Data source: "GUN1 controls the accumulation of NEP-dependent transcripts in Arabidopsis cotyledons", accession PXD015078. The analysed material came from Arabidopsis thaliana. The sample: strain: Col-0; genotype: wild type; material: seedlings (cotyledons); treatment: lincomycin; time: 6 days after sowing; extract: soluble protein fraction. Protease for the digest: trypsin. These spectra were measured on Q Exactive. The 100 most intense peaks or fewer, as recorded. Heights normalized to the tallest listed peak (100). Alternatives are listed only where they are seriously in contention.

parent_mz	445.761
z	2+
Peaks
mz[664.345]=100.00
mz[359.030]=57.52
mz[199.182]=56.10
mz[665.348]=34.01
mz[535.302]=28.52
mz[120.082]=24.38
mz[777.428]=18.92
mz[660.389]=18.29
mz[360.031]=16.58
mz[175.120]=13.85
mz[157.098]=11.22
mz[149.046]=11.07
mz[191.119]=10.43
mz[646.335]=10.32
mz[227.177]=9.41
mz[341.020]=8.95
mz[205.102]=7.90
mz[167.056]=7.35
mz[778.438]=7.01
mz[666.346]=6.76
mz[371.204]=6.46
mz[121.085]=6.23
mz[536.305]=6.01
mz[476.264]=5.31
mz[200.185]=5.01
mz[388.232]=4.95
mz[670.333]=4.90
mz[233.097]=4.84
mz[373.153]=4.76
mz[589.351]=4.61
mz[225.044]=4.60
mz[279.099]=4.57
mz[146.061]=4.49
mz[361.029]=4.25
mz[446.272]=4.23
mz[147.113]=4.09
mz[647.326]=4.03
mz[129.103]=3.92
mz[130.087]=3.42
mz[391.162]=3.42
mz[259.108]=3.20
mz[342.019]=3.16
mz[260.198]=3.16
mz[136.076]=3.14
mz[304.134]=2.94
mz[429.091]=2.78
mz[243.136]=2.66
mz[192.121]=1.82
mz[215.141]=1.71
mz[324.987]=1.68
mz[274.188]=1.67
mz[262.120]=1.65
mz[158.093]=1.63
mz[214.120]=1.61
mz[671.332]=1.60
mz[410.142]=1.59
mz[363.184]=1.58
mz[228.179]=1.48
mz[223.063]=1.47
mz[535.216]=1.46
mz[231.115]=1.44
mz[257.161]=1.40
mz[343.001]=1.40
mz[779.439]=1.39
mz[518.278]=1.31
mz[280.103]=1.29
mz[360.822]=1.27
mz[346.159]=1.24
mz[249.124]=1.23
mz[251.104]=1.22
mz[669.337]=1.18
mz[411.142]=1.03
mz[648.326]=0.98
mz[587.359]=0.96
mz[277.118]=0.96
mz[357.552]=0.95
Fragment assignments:
ion	m/z
immonium F	120.08
immonium F M+1	121.09
y1-NH3	158.09
y1	175.12
a2	199.18
a2 M+1	200.19
int. NV	214.12
int. IE-CO	215.14
b2	227.18
b2 M+1	228.18
int. IE	243.14
int. EF-CO	249.12
y2-NH3	257.16
int. EF-H2O	259.11
int. FN	262.12
y2	274.19
int. EF	277.12
y3-NH3	371.20
int. EFN-H2O	373.15
y3	388.23
int. EFN	391.16
y4-NH3	518.28
y4	535.30
y4 M+1	536.31
y5-H2O	646.34
y5	664.35
y5 M+1	665.35
y5 M+2	666.35
y6	777.43
y6 M+1	778.44
y6 M+2	779.44
Top hit: LIEFNVR, secure
Modifications: none | Calculated monoisotopic mass: 889.5022 Da | Share of listed intensity explained: 60% | Bond coverage: 6 of 6 | Neutral mass: 889.507 Da | Stretches of unproven order: none